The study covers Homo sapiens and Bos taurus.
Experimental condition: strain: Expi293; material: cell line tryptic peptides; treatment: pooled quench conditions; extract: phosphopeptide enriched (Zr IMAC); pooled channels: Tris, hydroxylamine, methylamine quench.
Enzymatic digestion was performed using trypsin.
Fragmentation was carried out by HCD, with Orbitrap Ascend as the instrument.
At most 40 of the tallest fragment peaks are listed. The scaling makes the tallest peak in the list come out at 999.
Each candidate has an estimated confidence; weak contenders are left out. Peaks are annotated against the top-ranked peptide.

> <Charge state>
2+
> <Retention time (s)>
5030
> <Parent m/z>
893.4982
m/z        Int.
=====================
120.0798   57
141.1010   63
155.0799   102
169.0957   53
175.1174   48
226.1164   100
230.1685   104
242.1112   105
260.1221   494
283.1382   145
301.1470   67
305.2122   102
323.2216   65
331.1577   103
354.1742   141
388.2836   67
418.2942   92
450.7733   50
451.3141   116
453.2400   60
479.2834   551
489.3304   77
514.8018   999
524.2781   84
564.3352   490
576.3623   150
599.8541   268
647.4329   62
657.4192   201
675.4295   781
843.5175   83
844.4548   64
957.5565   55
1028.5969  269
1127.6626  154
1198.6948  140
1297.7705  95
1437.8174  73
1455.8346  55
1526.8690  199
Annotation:
260.1221  y3 +PGS
331.1577  y4 +A
418.2942  b1 +[+304.2071]-L
489.3304  b2 +A
576.3623  b3 +S
675.4295  b4 +V
843.5175  b6 +PA
957.5565  b8 +GG
1028.5969  b9 +A
1127.6626  b10 +V
1198.6948  b11 +A
1297.7705  b12 +V
1455.8346  b14 +SA
1526.8690  b15 +A
242.1112  y3-H2O
657.4192  b4-H2O
1437.8174  b14-H2O
647.4329  a4
141.1010  internal PA-CO
155.0799  internal PG
169.0957  internal PA
226.1164  internal PAG
283.1382  internal PAGG
354.1742  internal PAGGA
453.2400  internal PAGGAV
305.2122  whole tag
What it could be:
1) [+304.2071]-LASVPAGGAVAVSAAPGS (99%)
Formula: C72[13C]7H133N19[15N]2O25; Matched intensity: 57%; Bond coverage: 12 of 17; Cleavage: one end was not made by the enzyme; Order taken from the database: P5-A6, S13-A14, P16-S18